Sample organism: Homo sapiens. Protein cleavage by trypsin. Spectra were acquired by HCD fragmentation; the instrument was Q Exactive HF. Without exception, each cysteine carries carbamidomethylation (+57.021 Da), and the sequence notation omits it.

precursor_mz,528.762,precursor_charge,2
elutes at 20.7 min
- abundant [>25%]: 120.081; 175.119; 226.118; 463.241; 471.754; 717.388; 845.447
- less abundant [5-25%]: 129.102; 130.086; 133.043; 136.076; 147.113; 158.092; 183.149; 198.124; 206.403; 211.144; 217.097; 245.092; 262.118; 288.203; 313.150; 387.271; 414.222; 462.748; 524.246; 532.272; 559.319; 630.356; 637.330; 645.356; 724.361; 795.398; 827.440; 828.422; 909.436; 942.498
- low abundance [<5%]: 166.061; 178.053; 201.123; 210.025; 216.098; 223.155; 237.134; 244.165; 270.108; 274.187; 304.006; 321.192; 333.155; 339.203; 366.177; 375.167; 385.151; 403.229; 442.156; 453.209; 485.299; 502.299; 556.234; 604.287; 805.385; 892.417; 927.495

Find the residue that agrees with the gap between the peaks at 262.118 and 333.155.
The gap equals 71.037 and corresponds to alanine (A), which has a residue mass of 71.037.

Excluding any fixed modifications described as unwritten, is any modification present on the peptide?
No modifications to list.

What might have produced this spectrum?
FNASIAYDR [very strong]

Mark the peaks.
m/z 175.119: y1+
m/z 453.209: y3+
m/z 524.246: y4+
m/z 637.330: y5+
m/z 724.361: y6+
m/z 795.398: y7+
m/z 909.436: y8+
m/z 262.118: b2+
m/z 333.155: b3+
m/z 158.092: y1-NH3+
m/z 892.417: y8-NH3+
m/z 245.092: b2-NH3+
m/z 120.081: immonium F
m/z 136.076: immonium Y
Further peaks fit a co-eluting peptide: LPQSAGDLVR, 2+, precursor 528.30. Ions: b2+ 211.144, y2+ 274.187, b3+ 339.203, y3+ 387.271, y4+ 502.299, y5+ 559.319, y6+ 630.356, y7+ 717.388, y8+ 845.447, y9+ 942.498